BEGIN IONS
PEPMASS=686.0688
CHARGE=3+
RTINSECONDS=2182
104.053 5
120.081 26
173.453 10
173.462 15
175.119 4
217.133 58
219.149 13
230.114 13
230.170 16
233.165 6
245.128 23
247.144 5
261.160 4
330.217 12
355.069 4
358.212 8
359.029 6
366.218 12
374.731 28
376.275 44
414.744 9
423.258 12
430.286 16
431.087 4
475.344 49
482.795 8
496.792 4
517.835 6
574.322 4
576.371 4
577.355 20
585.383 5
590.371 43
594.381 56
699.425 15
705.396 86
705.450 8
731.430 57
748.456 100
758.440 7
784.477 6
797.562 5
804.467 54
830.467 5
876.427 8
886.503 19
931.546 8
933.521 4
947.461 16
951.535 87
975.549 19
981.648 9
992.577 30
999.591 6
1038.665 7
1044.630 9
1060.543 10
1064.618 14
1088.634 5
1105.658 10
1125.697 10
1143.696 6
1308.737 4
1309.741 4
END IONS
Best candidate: [TMT6plex]-LIENMTSGPSLALVLLR
Reliability: probable
Modifications: a TMT 6/10/11-plex tag on the N-terminus
Monoisotopic mass: 2055.1965 Da
Mass error: -5.8 ppm
Share of listed intensity explained: 7%
Bonds covered: 8 of 16
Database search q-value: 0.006
Observed mass: 2055.185 Da
Order not shown by the fragments: L1-E3, P9-S10, L11-L16
Peak annotations: {"y1": 175.119, "y7": 797.562, "y9": 981.648, "y10": 1038.665, "y11": 1125.697, "b3": 585.383, "b4": 699.425, "b5": 830.467, "imm. M": 104.053, "tag ion": 230.170}

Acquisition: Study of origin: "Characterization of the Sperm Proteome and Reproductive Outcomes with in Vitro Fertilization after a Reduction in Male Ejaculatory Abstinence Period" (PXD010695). The analysed material came from Homo sapiens. Sample details: material: sperm from semen; clinical group: normal. For digestion, trypsin was used. Instrument used: Orbitrap Fusion. Fragmentation used: HCD.